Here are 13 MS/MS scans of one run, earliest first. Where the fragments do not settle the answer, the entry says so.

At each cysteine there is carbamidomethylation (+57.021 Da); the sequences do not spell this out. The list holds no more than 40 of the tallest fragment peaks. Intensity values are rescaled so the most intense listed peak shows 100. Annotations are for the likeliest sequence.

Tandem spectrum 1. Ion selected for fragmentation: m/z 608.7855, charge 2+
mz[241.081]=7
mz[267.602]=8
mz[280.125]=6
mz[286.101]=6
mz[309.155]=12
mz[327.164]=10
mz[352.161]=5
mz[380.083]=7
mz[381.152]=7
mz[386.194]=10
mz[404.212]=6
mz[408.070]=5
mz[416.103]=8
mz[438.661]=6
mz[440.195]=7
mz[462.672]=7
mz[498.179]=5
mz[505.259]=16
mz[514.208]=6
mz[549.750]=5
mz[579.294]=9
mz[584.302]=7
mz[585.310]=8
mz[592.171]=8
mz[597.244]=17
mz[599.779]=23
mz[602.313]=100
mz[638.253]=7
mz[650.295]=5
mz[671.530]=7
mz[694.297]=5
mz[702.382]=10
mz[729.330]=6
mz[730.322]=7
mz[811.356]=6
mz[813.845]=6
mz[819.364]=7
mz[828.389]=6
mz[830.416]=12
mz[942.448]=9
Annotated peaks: 404.212 (y3), 505.259 (y4), 602.313 (y5), 830.416 (y7), 584.302 (y5-H2O), 942.448 (y8-NH3), 241.081 (b2-NH3), 498.179 (b4-H2O), 597.244 (b5-H2O), 694.297 (b6-H2O), 599.779 (precursor-H2O++), 309.155 (int PTQ-H2O), 327.164 (int PTQ)
Best candidate: QEEEVPTQEK
Match confidence: 90%

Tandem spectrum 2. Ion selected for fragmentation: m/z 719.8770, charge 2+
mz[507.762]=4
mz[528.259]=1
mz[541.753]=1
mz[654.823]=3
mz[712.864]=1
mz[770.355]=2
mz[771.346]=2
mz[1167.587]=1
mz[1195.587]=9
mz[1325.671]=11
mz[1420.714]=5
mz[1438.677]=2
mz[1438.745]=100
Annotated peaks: 507.762 (y9++), 1325.671 (y12), 1195.587 (b11), 770.355 (y7-NH3), 654.823 (y12-NH3++), 1167.587 (a11), 1438.745 (precursor)
Best candidate: LPVDARPCTGQPK
Match confidence: 90%

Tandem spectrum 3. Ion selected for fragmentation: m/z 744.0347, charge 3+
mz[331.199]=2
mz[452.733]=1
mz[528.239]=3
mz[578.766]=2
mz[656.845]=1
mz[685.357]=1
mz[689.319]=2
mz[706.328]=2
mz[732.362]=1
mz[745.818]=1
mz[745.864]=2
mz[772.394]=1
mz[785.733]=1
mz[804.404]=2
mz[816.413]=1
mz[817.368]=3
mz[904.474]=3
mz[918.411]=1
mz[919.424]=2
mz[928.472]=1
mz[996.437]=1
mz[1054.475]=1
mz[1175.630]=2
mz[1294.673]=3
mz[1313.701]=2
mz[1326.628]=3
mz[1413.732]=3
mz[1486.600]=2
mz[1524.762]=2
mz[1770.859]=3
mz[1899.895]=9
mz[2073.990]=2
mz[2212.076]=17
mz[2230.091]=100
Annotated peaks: 331.199 (y3), 817.368 (y8), 918.411 (y9), 528.239 (y10++), 578.766 (y11++), 1326.628 (y13), 1524.762 (y15), 2073.990 (y20), 706.328 (b6), 904.474 (b8), 452.733 (b8++), 1175.630 (b11), 656.845 (b12++), 1413.732 (b13), 1770.859 (b17), 1899.895 (b18), 1294.673 (b12-H2O), 2230.091 (precursor)
Best candidate: RPSAYMVVLGTHTEGGNEPSK
Match confidence: 90%

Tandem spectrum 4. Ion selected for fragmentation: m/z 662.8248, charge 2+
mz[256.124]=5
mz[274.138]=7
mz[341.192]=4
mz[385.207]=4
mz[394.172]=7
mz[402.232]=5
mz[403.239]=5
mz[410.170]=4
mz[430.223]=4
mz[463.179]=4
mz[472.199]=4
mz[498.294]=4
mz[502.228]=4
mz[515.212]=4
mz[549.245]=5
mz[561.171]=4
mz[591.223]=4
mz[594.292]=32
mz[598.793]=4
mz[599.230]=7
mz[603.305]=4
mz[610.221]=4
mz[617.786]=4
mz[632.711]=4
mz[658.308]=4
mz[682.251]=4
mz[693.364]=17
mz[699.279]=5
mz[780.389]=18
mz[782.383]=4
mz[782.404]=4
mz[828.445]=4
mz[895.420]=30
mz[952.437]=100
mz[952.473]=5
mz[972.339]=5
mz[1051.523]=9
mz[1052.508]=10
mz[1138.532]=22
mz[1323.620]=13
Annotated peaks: 1051.523 (y10), 430.223 (b3), 895.420 (b8), 952.437 (b9), 402.232 (a3)
Best candidate: WSRHSGSPGPEK
Match confidence: 80%
Competing matches: anything else [20%]

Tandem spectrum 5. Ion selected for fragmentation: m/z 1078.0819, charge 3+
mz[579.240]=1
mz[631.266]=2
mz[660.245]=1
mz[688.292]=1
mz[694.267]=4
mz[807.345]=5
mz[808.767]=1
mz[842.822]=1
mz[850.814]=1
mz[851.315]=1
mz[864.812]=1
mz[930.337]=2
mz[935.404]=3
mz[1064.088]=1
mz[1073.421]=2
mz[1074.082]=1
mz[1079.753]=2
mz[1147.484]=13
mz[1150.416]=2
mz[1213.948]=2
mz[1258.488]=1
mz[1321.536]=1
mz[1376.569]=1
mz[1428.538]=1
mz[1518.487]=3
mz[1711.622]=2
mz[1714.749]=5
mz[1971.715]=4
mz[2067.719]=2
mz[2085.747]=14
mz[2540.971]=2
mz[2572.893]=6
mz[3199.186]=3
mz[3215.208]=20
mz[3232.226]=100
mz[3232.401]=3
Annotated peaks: 579.240 (y5), 694.267 (y6), 807.345 (y7), 935.404 (y8), 1147.484 (y10), 631.266 (y11++), 688.292 (y12++), 1714.749 (y15), 1258.488 (y21++), 660.245 (b7), 1518.487 (b14), 864.812 (b16++), 1971.715 (b18), 2085.747 (b19), 1428.538 (b26++), 2067.719 (b19-H2O), 3232.226 (precursor)
Best candidate: DTDGDGVGDHCDNCPLENNPDQIDSDSDR
Match confidence: 90%

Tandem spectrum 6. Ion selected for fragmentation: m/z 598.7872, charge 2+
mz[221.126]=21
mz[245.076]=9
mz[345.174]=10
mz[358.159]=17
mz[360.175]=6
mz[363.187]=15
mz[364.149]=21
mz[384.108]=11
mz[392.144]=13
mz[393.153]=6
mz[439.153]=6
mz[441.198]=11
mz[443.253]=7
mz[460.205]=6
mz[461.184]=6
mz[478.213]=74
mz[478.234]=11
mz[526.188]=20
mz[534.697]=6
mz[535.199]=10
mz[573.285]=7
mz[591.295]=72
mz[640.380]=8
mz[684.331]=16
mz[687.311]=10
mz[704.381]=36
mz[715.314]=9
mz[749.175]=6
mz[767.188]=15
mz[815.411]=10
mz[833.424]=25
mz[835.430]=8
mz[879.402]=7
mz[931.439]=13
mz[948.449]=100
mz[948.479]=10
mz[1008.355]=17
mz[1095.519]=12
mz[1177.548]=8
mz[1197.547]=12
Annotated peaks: 363.187 (y3), 478.213 (y4), 591.295 (y5), 704.381 (y6), 833.424 (y7), 948.449 (y8), 1095.519 (y9), 364.149 (b3), 345.174 (y3-H2O), 460.205 (y4-H2O), 461.184 (y4-NH3), 573.285 (y5-H2O), 815.411 (y7-H2O), 221.126 (a2), 245.076 (int DE), 358.159 (int DEI), 392.144 (int FDE)
Best candidate: TFDEIIDESK
Match confidence: 99%

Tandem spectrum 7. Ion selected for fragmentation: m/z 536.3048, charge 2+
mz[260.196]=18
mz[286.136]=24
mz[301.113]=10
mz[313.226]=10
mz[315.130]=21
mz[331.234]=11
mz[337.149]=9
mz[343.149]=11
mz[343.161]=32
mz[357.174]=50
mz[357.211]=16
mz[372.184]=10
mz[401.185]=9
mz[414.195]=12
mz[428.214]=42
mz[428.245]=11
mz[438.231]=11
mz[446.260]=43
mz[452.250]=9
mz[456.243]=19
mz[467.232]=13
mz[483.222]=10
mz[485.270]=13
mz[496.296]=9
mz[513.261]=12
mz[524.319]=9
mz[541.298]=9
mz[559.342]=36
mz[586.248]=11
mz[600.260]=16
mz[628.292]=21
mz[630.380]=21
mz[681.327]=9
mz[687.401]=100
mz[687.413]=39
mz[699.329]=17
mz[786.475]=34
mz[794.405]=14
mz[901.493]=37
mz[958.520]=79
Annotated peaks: 260.196 (y2), 331.234 (y3), 446.260 (y4), 559.342 (y5), 630.380 (y6), 687.401 (y7), 786.475 (y8), 901.493 (y9), 958.520 (y10), 286.136 (b3), 513.261 (b6), 428.245 (y4-H2O), 794.405 (b9-H2O), 485.270 (a6), 343.161 (int DVGA), 357.174 (int GALD)
Best candidate: IGDVGALDALK
Match confidence: 99%

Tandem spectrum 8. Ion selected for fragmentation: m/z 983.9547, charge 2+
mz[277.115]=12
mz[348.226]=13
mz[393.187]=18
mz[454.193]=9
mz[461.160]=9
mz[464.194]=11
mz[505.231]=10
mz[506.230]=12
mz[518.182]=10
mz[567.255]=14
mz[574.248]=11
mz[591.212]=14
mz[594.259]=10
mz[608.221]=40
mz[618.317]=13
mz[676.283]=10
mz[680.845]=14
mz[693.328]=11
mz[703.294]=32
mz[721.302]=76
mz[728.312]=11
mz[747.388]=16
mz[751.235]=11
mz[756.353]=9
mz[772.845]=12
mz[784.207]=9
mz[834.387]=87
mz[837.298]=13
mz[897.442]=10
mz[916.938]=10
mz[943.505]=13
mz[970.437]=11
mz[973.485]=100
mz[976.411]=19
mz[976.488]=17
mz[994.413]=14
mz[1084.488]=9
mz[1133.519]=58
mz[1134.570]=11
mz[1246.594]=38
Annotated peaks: 747.388 (y7), 973.485 (y9), 1133.519 (y10), 567.255 (y10++), 1246.594 (y11), 608.221 (b5), 721.302 (b6), 834.387 (b7), 994.413 (b8), 461.160 (b4-H2O), 703.294 (b6-H2O), 976.411 (b8-H2O), 505.231 (int DFEL)
Best candidate: SEDFELICPESPDTTVK
Match confidence: 90%

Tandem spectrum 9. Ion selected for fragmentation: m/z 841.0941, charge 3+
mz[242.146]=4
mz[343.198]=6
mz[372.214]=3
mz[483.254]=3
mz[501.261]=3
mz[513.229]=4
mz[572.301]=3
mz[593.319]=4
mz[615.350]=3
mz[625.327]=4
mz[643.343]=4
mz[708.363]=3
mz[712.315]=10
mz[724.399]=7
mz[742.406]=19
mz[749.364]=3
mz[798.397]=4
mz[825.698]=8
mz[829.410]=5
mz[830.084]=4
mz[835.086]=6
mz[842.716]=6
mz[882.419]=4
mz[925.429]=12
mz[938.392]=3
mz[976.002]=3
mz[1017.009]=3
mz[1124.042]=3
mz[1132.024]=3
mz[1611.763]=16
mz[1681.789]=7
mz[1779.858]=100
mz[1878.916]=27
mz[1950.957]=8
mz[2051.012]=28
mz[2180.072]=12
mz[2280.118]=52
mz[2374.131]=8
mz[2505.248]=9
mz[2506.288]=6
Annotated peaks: 712.315 (y6), 925.429 (y9), 1611.763 (y15), 1779.858 (y17), 1878.916 (y18), 2051.012 (y20), 2280.118 (y22), 242.146 (b2), 343.198 (b3), 572.301 (b5), 643.343 (b6), 742.406 (b7), 1017.009 (y20-H2O++), 625.327 (b6-H2O), 724.399 (b7-H2O), 835.086 (precursor-H2O+++)
Best candidate: IQTQTAVPAPTNLNFGGVGPDHMR
Match confidence: 90%

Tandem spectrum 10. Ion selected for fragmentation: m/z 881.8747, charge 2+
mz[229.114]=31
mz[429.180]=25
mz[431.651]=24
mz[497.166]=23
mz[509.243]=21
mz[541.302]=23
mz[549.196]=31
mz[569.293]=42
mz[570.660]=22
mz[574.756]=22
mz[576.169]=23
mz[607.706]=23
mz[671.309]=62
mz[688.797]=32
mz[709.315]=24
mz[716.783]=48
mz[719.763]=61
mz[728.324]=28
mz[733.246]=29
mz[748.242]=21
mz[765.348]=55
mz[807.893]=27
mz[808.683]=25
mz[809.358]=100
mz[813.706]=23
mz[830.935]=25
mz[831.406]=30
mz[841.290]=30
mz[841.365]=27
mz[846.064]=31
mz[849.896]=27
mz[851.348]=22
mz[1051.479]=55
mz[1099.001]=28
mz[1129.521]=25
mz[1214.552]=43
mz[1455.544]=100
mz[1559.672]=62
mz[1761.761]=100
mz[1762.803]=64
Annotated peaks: 809.358 (y6), 1051.479 (y8), 1214.552 (y9), 549.196 (b5), 841.290 (b7)
Best candidate: GEM(+15.99)SQYEIDWFADR
Match confidence: 90%

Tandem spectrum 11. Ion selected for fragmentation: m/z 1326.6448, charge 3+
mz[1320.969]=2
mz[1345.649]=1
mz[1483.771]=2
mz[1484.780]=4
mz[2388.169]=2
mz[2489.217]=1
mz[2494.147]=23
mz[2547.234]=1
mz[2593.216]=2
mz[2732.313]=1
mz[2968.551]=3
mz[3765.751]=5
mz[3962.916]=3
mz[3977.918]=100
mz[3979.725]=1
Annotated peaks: 2494.147 (y24), 2593.216 (y25), 3765.751 (y35), 1484.780 (b13), 2388.169 (b21), 2489.217 (b22), 2732.313 (b24), 1320.969 (precursor-NH3+++), 3977.918 (precursor)
Best candidate: VLPACLPEKDYVVPPGTECYVTGWGETQGTGGEGLLK
Match confidence: 60%
Competing matches: anything else [40%]

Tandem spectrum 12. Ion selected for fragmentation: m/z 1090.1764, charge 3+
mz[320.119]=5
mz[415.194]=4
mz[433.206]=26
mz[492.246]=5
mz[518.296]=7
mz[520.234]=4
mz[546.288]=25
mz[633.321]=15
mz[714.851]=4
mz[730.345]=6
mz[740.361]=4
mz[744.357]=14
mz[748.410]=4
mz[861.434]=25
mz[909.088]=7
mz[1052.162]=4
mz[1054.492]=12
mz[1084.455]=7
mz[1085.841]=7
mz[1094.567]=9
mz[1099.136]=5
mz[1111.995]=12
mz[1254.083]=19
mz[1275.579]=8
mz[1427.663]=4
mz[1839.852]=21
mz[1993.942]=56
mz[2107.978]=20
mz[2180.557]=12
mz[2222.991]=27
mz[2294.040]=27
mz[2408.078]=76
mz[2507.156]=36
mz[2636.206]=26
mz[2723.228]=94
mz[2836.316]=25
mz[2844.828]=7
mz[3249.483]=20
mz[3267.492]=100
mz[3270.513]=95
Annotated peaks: 1094.567 (y9), 1839.852 (y16), 1993.942 (y18), 2107.978 (y19), 1054.492 (y19++), 2222.991 (y20), 1111.995 (y20++), 2294.040 (y21), 2408.078 (y22), 2507.156 (y23), 1254.083 (y23++), 2636.206 (y24), 2723.228 (y25), 2836.316 (y26), 320.119 (b3), 433.206 (b4), 546.288 (b5), 633.321 (b6), 861.434 (b8), 1275.579 (b12), 415.194 (b4-H2O), 744.357 (b7-H2O), 518.296 (a5)
Best candidate: GDFLISEVNADNPGPAEDGEFIELWHPSGR
Match confidence: 90%

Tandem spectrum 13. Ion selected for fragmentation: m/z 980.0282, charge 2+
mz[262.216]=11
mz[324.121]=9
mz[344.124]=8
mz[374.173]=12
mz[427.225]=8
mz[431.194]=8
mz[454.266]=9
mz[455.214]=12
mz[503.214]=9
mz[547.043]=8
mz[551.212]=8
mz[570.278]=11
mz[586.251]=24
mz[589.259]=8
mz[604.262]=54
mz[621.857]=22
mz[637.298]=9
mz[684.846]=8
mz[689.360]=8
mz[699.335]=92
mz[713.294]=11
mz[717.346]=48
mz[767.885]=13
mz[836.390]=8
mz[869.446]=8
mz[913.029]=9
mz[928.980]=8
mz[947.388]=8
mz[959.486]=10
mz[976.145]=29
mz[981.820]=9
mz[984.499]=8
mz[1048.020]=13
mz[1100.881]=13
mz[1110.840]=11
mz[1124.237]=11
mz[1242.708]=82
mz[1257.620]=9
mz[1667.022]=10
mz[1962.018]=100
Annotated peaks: 1242.708 (y12), 621.857 (y12++), 374.173 (b3), 503.214 (b4), 604.262 (b5), 717.346 (b6), 984.499 (b9), 586.251 (b5-H2O), 699.335 (b6-H2O)
Best candidate: MIEETIPGIDVLSLMIGK
Match confidence: 90%

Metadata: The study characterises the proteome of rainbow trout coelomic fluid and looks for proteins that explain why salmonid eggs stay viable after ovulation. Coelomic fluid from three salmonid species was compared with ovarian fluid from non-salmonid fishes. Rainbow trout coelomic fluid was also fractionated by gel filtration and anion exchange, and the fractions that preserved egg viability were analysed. Digestion: trypsin. Recorded on timsTOF Pro.